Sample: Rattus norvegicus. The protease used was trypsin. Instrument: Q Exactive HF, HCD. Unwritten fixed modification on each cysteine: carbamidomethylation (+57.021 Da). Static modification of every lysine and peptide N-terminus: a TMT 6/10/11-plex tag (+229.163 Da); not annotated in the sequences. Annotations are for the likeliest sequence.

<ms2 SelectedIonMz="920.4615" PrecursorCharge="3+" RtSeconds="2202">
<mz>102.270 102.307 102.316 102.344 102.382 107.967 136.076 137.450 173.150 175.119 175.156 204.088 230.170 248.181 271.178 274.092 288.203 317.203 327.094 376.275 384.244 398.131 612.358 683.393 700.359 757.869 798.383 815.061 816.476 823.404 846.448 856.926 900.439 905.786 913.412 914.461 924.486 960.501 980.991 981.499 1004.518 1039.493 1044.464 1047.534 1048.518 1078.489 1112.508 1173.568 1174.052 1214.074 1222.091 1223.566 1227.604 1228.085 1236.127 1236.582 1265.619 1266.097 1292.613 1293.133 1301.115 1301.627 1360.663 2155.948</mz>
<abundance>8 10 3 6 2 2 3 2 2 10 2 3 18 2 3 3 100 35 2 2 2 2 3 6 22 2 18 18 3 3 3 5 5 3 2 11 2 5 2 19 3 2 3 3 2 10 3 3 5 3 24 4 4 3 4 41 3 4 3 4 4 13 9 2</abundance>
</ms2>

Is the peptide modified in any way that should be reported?
None to report.

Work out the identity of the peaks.
immonium Y at 136.076, y1 at 175.119, whole tag at 230.170, y2-NH3 at 271.178, y2 at 288.203, b1 at 317.203, b4 at 612.358, b5 at 683.393, y9++ at 700.359, y10++ at 757.869, y6 at 798.383, y19+++ at 815.061, y12++ at 856.926, y13++ at 900.439, y7 at 913.412, parent-H2O+++ at 914.461, b7 at 960.501, b14++ at 981.499, b8 at 1047.534, y18++ at 1173.568, y19++ at 1222.091, b18-NH3++ at 1228.085, b18++ at 1236.582, b19++ at 1293.133, b11 at 1360.663

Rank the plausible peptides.
  SPPTAYNSPTDKEDYMTDLR, 99%